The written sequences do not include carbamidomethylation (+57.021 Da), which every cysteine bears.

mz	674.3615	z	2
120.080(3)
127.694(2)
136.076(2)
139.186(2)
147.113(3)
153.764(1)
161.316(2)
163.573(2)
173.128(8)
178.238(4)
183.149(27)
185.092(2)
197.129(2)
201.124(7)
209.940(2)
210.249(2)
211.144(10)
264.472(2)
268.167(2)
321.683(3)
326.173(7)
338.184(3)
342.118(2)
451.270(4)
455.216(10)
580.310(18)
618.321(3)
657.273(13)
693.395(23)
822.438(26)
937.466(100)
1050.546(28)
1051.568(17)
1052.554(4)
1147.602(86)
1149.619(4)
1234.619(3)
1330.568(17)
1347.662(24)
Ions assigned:
m/z 136.076: immonium Y
m/z 173.128: a2
m/z 183.149: internal PL-CO
m/z 185.092: internal SP
m/z 201.124: b2
m/z 211.144: internal PL
m/z 326.173: internal PLD
m/z 338.184: y2
m/z 451.270: y3
m/z 455.216: internal PLDE
m/z 580.310: y4
m/z 693.395: y5
m/z 822.438: y6
m/z 937.466: y7
m/z 1050.546: y8
m/z 1147.602: y9
Potential peptides: {"ISPLDEIEIYR": 0.99}
PTMs: none; Share of listed intensity explained: 75%; Source protein: Coiled-coil domain-containing protein AGAP005037 isoform X1 (LOC113504335, A0A7E5WNY7); Protein positions: 177-187; Protein's organism: Trichoplusia ni; Neutral mass: 1346.708 Da

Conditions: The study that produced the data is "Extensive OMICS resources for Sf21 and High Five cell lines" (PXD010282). Organisms in this study: Spodoptera frugiperda and Trichoplusia ni. Sample conditions: strain: High Five; material: cells; extract: tryptic peptides, high pH reversed-phase prefractionated; method: MaxQuant Andromeda peak list, HCD FTMS. For digestion, trypsin was used. Note that fragments of known charge are reported as if singly charged.